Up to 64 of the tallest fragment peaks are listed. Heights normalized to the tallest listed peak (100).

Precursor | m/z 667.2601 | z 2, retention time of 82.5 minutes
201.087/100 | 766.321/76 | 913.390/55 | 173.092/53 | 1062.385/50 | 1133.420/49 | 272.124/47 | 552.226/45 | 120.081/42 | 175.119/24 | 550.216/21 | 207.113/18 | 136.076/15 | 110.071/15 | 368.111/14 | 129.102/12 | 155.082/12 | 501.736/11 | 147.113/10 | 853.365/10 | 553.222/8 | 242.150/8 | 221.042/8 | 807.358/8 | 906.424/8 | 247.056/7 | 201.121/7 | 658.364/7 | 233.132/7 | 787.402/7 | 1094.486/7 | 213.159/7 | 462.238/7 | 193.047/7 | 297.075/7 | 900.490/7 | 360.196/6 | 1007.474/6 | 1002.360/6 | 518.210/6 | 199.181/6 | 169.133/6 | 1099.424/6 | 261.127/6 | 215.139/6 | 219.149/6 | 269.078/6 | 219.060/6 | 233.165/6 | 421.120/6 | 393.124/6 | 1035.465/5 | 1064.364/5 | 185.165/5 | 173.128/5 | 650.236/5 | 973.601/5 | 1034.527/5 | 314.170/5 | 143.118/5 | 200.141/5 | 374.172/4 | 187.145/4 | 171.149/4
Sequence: SFPC(mmts)FDEPAM(ox)K
Confidence in the match: 90%
Lower-ranked matches: none found
Mods: methylthio (MMTS) blocking on C4 and oxidation on M10; Elemental formula: C58H84N12O18S3; Calculated monoisotopic mass: 1332.5189 Da; Precursor error: -9.9 ppm; Explained intensity: 12%; Bonds covered: 3 of 10; Protein match: Aminopeptidase N (Anpep, P15684); Neutral mass: 1332.506 Da; Residues whose order the peaks leave open: S1-F2, P3-E7, P8-M10
Ions assigned:
201.087/100 (none) | 766.321/76 (none) | 913.390/55 (none) | 173.092/53 (none) | 1062.385/50 (none) | 1133.420/49 (none) | 272.124/47 (none) | 552.226/45 (none) | 120.081/42 (imm. F) | 175.119/24 (none) | 550.216/21 (y9(2+)) | 207.113/18 (a2) | 136.076/15 (none) | 110.071/15 (none) | 368.111/14 (none) | 129.102/12 (y1-18) | 155.082/12 (none) | 501.736/11 (none) | 147.113/10 (y1) | 853.365/10 (none) | 553.222/8 (none) | 242.150/8 (none) | 221.042/8 (none) | 807.358/8 (none) | 906.424/8 (none) | 247.056/7 (none) | 201.121/7 (none) | 658.364/7 (none) | 233.132/7 (none) | 787.402/7 (none) | 1094.486/7 (none) | 213.159/7 (none) | 462.238/7 (y4) | 193.047/7 (none) | 297.075/7 (none) | 900.490/7 (none) | 360.196/6 (none) | 1007.474/6 (none) | 1002.360/6 (none) | 518.210/6 (none) | 199.181/6 (none) | 169.133/6 (none) | 1099.424/6 (y9) | 261.127/6 (none) | 215.139/6 (none) | 219.149/6 (none) | 269.078/6 (none) | 219.060/6 (none) | 233.165/6 (none) | 421.120/6 (none) | 393.124/6 (none) | 1035.465/5 (none) | 1064.364/5 (none) | 185.165/5 (none) | 173.128/5 (none) | 650.236/5 (none) | 973.601/5 (none) | 1034.527/5 (none) | 314.170/5 (none) | 143.118/5 (none) | 200.141/5 (none) | 374.172/4 (none) | 187.145/4 (none) | 171.149/4 (none)

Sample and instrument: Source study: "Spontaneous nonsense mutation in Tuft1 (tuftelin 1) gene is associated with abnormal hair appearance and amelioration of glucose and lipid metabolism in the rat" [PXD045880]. The sample derives from Rattus norvegicus. Sample details: strain: BXH6 recombinant inbred; material: liver; genotype: wild type. The digest was prepared with trypsin. Run on Orbitrap Exploris 480, fragmented with HCD.